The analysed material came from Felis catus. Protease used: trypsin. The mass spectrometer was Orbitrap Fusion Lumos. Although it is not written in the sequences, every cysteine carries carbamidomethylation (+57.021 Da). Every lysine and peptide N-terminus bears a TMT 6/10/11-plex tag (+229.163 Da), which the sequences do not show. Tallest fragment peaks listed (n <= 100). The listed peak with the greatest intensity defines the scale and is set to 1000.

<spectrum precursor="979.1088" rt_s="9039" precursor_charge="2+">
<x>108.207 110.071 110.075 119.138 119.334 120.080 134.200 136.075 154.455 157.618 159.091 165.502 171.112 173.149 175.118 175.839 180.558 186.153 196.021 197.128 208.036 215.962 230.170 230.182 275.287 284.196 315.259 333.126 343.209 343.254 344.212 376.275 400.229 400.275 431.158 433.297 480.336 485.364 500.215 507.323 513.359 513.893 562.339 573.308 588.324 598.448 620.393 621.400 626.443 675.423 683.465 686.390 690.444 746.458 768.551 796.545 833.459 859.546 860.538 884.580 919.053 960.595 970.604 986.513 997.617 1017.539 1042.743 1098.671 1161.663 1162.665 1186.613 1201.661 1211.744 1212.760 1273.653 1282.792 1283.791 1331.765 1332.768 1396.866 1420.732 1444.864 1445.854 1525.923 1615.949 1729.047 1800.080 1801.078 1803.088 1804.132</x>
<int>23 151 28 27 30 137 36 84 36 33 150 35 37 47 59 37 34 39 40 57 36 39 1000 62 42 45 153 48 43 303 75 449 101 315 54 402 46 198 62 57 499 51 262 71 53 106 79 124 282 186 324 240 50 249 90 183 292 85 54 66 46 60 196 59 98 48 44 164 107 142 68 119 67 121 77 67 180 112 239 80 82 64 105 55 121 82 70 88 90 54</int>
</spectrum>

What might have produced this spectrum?
LGLLGLSNTIALEGK 0.99

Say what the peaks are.
171.11  int(GL)
230.17  cleaved tag
284.20  int(GLL)
315.26  a_1
343.25  b_1
376.28  y_1
400.28  b_2
433.30  y_2
485.36  a_3
513.36  b_3
562.34  y_3
598.45  a_4
626.44  b_4
675.42  y_4
683.47  b_5
746.46  y_5
768.55  a_6
796.55  b_6
859.55  y_6
960.60  y_7
997.62  b_8
1098.67  b_9
1161.66  y_9
1162.67  y_9 13C
1211.74  b_10
1282.79  b_11
1331.77  y_11
1444.86  y_12